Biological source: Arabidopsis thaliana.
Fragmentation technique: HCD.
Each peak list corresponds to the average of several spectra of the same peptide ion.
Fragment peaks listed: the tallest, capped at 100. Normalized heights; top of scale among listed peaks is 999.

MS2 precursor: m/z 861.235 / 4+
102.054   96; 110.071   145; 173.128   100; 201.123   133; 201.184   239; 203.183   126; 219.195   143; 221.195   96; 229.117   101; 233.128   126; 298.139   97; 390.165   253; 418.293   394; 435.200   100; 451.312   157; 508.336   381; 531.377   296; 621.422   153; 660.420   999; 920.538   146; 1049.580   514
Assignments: 451.31 is y(1) +K[+304.2054] | 508.34 is y(2) +G | 621.42 is y(3) +L | 418.29 is b(1) +[+304.2054]-L | 531.38 is b(2) +L | 660.42 is b(3) +E | 920.54 is b(5) +PY | 1049.58 is b(6) +E | 173.13 is internal TV-CO | 201.12 is internal TV | 229.12 is internal VE | 298.14 is internal PEA | 390.17 is internal EPY | 435.20 is internal PEAH | 102.05 is imm. E | 110.07 is imm. H
Candidates, best first:
* [+304.2054]-LLEPYEIATVEVPEAHMGPVVELLGK[+304.2054] - 90%
Mods: an iTRAQ 8-plex tag on the N-terminus and an iTRAQ 8-plex tag on K26
Elemental formula: C144[13C]14H257N35[15N]2O45S
Monoisotopic mass: 3440.9090 Da
Matched intensity: 85%
Bonds covered: 8 of 25
Protein's organism: Arabidopsis thaliana